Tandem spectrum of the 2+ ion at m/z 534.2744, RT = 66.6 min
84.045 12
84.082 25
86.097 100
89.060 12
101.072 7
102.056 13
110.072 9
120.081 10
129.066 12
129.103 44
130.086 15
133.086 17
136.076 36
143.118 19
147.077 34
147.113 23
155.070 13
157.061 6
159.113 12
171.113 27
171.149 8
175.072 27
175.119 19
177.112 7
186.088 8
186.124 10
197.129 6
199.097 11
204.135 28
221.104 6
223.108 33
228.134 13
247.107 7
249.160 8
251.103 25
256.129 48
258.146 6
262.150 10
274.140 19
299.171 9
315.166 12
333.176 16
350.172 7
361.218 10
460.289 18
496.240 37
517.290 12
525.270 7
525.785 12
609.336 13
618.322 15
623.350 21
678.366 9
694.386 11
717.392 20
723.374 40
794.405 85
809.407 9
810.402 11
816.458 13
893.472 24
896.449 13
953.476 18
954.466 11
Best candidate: SSVANIYEGK 99%
Molecular formula: C46H74N12O17
Theoretical neutral mass: 1066.5295 Da
Error: +4.5 ppm
Explained intensity: 62%
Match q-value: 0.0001
Organism: Saccharomyces cerevisiae
Observed mass: 1066.534 Da
Fragment matches: [(84.045, "imm(E-H2O)"), (84.082, "imm(K-NH3)"), (86.097, "imm(L/I)"), (102.056, "imm(E)"), (129.103, "y1-H2O"), (130.086, "y1-NH3"), (136.076, "imm(Y)"), (143.118, "internal VA-CO"), (147.077, "a2"), (147.113, "y1"), (157.061, "b2-H2O"), (171.113, "internal VA"), (175.072, "b2"), (186.088, "internal AN"), (186.124, "y2-H2O"), (204.135, "y2"), (228.134, "internal NI"), (256.129, "b3-H2O"), (258.146, "internal SVA"), (274.140, "b3"), (299.171, "internal ANI"), (315.166, "y3-H2O"), (333.176, "y3"), (496.240, "y4"), (525.270, "p-H2O 2+"), (723.374, "y6"), (794.405, "y7"), (893.472, "y8")]

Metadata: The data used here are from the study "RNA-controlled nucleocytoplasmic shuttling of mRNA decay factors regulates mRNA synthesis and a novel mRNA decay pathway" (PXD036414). The sample is from Saccharomyces cerevisiae. Conditions of this sample: treatment: anti-FLAG pull-down (bait Xrn1-FLAG); extract: SDS-PAGE in-gel tryptic digest. The digest was prepared with trypsin. Data were collected with HCD fragmentation on Q Exactive.